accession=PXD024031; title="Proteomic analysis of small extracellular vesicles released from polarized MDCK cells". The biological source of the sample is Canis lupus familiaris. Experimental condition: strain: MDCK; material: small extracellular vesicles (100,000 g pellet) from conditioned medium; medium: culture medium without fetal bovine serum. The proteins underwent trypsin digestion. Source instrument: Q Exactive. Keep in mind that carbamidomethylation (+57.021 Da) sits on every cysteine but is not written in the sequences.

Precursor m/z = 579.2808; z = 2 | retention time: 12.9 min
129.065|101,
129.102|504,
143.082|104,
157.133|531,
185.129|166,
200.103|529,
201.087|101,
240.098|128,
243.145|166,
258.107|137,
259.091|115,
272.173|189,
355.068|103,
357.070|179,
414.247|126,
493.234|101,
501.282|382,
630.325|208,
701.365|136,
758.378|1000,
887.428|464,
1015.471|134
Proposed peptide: AAGAEGAESAAPR, 99%
Formula: C46H76N16O19
Monoisotopic mass: 1156.5473 Da
Mass error: -0.2 ppm
Taxon: Canis lupus
Ion assignments: 129.065: internal-AG | 143.082: b2 | 200.103: b3 | 201.087: internal-AE | 240.098: internal-GAE-H2O | 258.107: internal-GAE | 272.173: y2 | 414.247: y4 | 501.282: y5 | 630.325: y6 | 701.365: y7 | 758.378: y8 | 887.428: y9 | 1015.471: y11